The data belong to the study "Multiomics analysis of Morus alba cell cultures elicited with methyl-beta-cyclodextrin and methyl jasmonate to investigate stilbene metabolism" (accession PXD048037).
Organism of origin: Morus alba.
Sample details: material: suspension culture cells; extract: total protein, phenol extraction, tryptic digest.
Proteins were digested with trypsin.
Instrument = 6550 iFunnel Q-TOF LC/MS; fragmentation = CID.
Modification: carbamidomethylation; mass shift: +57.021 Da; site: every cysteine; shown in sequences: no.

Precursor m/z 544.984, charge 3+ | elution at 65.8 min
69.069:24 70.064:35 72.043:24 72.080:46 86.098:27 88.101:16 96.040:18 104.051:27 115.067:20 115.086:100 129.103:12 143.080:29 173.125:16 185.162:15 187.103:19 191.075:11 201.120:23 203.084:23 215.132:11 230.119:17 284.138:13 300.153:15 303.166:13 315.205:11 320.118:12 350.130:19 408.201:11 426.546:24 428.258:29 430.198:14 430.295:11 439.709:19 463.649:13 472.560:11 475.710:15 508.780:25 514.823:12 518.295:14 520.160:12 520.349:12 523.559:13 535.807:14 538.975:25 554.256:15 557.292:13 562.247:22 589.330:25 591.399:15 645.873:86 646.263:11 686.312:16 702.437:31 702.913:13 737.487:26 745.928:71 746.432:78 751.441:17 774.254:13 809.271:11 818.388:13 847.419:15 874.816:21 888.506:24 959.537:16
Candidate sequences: no confident match
Measured neutral mass: 1631.930 Da